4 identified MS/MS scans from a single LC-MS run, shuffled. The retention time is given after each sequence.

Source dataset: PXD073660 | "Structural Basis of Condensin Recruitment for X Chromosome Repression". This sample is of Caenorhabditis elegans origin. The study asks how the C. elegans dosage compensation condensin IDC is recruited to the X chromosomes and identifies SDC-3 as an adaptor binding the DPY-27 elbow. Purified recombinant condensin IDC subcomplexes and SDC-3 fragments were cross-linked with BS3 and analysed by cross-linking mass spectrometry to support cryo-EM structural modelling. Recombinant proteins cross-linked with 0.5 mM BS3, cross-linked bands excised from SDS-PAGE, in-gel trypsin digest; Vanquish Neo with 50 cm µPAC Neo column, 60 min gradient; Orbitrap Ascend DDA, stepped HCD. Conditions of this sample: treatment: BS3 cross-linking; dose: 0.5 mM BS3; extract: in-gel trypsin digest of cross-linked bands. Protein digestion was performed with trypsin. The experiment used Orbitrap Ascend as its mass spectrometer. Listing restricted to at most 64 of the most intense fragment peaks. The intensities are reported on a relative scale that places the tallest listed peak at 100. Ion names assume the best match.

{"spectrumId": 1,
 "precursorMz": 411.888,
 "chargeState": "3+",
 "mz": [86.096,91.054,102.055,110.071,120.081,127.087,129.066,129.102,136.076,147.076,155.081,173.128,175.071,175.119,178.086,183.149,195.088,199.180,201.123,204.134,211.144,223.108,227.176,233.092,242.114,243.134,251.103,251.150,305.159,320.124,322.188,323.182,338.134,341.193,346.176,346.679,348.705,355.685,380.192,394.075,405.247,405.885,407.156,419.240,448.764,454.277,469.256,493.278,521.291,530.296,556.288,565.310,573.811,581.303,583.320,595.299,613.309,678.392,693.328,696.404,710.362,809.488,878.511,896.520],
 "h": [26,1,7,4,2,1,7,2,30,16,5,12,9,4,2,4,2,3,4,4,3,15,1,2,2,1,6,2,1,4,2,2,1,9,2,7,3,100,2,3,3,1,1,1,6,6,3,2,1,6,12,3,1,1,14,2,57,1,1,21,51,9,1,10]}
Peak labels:
- immonium L/I, 86.10
- immonium E, 102.06
- immonium H, 110.07
- y1-H2O, 129.10
- immonium Y, 136.08
- a2, 147.08
- b2, 175.07
- y2, 204.13
- b3-H2O, 320.12
- y3-H2O, 323.18
- b3, 338.13
- y3, 341.19
- y6^2, 348.71
- int ELH, 380.19
- y7^2, 405.25
- precursor-H2O^3, 405.89
- b4-H2O, 407.16
- y8^2, 448.76
- y4, 454.28
- int LELH, 493.28
- y9-H2O^2, 521.29
- y9^2, 530.30
- y5-H2O, 565.31
- y10^2, 573.81
- y5, 583.32
- y6-H2O, 678.39
- y6, 696.40
- y7, 809.49
- y8-H2O, 878.51
- y8, 896.52
Peptide: SSYSLLELHGK
Match probability: 99%
Could also be: none close
RT (min): 38.4

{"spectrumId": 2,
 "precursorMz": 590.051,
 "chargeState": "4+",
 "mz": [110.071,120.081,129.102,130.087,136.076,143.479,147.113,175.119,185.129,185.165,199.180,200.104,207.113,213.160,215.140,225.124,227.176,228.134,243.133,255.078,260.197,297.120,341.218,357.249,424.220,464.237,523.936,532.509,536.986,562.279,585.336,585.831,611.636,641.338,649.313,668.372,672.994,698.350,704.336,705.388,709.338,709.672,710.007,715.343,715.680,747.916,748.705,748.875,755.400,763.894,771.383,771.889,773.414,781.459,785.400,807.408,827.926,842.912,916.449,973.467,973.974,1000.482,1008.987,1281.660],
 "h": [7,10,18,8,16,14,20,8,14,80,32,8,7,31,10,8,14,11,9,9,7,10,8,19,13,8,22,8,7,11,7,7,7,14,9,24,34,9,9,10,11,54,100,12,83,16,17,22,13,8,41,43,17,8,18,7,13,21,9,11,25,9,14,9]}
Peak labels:
- immonium H, 110.07
- immonium F, 120.08
- y1-H2O, 129.10
- y1-NH3, 130.09
- y1, 147.11
- a2, 185.17
- int QA, 200.10
- b2, 213.16
- int TL, 215.14
- int VQ, 228.13
- y2, 260.20
- b3, 341.22
- y3, 357.25
- y13^3, 523.94
- y14^3, 562.28
- y11^2, 641.34
- y16^3, 649.31
- y17^3, 672.99
- y12^2, 705.39
- y18^3, 715.68
- y19^3, 748.71
- y13^2, 785.40
- y14^2, 842.91
- y15^2, 916.45
- y16^2, 973.47
- y16^2+i, 973.97
- y17-NH3^2, 1000.48
- y17^2, 1008.99
- y11, 1281.66
Peptide: IVQANFN(deam)C(cam)KSVEEHETLPLK
Match probability: 98%
Could also be: none close
RT (min): 46.9

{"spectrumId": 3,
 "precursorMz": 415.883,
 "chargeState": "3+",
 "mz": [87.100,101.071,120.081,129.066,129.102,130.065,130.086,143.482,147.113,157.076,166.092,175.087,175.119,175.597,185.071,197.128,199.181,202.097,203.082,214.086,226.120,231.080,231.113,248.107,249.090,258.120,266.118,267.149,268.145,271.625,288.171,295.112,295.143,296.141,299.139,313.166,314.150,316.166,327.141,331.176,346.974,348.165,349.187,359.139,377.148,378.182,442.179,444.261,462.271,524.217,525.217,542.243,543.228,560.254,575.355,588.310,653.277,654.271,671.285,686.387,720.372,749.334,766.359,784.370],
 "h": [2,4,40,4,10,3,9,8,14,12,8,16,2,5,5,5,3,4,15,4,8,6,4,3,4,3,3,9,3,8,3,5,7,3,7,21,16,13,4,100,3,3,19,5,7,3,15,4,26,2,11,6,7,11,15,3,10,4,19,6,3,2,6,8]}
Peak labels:
- immonium Q, 101.07
- immonium F, 120.08
- y1-H2O, 129.10
- y1-NH3, 130.09
- y1, 147.11
- a2, 267.15
- b2, 295.14
- y2-H2O, 331.18
- y2, 349.19
- int M(ox)TQ-H2O, 359.14
- int M(ox)TQ, 377.15
- b3-CH4SO, 378.18
- b3, 442.18
- y3-H2O, 444.26
- y3, 462.27
- int FM(ox)TQ, 524.22
- b4-H2O, 525.22
- b4, 543.23
- y4, 575.36
- b5-H2O, 653.28
- b5, 671.29
- y5-NH3, 686.39
- b6-CH4SO, 720.37
- b6-H2O, 766.36
- b6, 784.37
Peptide: FFM(ox)TQIIW(ox)K
Match probability: 90%
Could also be: none close
RT (min): 54.6

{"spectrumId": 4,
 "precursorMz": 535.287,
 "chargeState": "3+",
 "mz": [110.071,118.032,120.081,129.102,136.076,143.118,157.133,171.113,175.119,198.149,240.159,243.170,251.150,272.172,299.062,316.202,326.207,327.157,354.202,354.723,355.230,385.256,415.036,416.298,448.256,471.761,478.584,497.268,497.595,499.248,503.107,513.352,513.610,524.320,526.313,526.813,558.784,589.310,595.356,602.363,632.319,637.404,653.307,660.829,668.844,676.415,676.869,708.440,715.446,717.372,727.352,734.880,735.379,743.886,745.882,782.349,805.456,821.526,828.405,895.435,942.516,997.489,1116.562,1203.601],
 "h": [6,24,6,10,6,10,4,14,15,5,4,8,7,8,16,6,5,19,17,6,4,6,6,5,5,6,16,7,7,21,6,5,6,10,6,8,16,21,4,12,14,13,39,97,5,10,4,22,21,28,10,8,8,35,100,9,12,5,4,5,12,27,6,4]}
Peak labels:
- immonium H, 110.07
- immonium F, 120.08
- immonium Y, 136.08
- a2, 143.12
- b2, 171.11
- y1, 175.12
- y2, 272.17
- y3, 385.26
- y7^2, 471.76
- y11^3, 478.58
- y4, 513.35
- y8^2, 558.78
- y9^2, 632.32
- y10^2, 660.83
- y5, 676.42
- y11^2, 717.37
- y12^2, 745.88
- y6, 805.46
- y7, 942.52
- y8, 1116.56
Peptide: IGIGFC(pam)HEYKLPR
Match probability: 90%
Could also be: none close
RT (min): 45.2